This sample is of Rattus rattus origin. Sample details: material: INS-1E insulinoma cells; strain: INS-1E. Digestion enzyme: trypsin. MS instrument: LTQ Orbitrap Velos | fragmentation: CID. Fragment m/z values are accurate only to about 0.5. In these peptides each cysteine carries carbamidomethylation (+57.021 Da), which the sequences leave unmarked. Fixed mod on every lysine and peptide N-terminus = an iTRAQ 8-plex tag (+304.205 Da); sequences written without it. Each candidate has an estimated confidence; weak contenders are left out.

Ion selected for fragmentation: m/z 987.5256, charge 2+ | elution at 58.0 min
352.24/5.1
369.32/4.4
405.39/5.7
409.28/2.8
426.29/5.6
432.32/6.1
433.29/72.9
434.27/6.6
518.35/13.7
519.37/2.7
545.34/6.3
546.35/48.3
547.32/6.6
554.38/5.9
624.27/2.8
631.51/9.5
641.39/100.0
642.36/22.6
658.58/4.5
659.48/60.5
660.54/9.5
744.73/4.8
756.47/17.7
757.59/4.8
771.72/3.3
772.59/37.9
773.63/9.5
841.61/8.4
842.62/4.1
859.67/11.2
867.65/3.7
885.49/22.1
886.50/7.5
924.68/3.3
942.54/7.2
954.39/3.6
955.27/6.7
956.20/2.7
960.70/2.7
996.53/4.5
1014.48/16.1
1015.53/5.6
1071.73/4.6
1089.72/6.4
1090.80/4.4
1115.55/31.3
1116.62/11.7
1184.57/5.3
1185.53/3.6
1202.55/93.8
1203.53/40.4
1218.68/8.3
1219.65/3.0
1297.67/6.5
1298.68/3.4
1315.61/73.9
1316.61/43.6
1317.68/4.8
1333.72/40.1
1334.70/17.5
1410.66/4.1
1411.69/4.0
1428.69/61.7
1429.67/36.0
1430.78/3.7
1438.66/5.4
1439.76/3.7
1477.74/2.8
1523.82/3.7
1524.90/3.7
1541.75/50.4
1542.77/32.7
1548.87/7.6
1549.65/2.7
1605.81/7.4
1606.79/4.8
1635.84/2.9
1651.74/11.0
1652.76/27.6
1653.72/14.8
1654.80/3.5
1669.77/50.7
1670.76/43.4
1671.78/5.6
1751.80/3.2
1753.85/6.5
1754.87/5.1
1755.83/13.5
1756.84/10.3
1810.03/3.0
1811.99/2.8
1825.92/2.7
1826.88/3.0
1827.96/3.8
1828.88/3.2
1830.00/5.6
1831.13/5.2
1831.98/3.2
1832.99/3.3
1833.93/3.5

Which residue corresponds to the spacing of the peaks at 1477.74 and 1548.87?
The distance between the peaks is 71.13, which fits the residue mass of alanine (A), 71.04.

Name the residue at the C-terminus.
Residue: arginine (R).

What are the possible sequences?
  QILLSTEEDSGAGPPR (prob. 0.99)

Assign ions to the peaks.
352.24 → y3-NH3
369.32 → y3
405.39 → a1
409.28 → y4-NH3
426.29 → y4
433.29 → b1
434.27 → b1 iso1
518.35 → a2
546.35 → b2
547.32 → b2 iso1
554.38 → y6
624.27 → y7-NH3
631.51 → a3
641.39 → y7
659.48 → b3
660.54 → b3 iso1
756.47 → y8
757.59 → y8 iso1
772.59 → b4
773.63 → b4 iso1
841.61 → b5-H2O
859.67 → b5
885.49 → y9
886.50 → y9 iso1
942.54 → b6-H2O
960.70 → b6
996.53 → y10-H2O
1014.48 → y10
1015.53 → y10 iso1
1071.73 → b7-H2O
1089.72 → b7
1090.80 → b7 iso1
1115.55 → y11
1116.62 → y11 iso1
1184.57 → y12-H2O
1202.55 → y12
1203.53 → y12 iso1
1218.68 → b8
1219.65 → b8 iso1
1297.67 → y13-H2O
1315.61 → y13
1316.61 → y13 iso1
1333.72 → b9
1334.70 → b9 iso1
1410.66 → y14-H2O
1428.69 → y14
1429.67 → y14 iso1
1477.74 → b11
1523.82 → y15-H2O
1524.90 → y15-H2O iso1
1541.75 → y15
1542.77 → y15 iso1
1548.87 → b12
1605.81 → b13
1606.79 → b13 iso1

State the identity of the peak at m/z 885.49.
m/z 885.49 corresponds to y9, i.e. the last 9 residues (EDSGAGPPR), charge 1+.

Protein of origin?
Rho guanine nucleotide exchange factor 1 (Arhgef1, Q9Z1I6, Rattus norvegicus), residues 834 to 849.

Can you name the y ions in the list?
y3, y4, y6, y7, y8, y9, y10, y11, y12, y13, y14 and y15.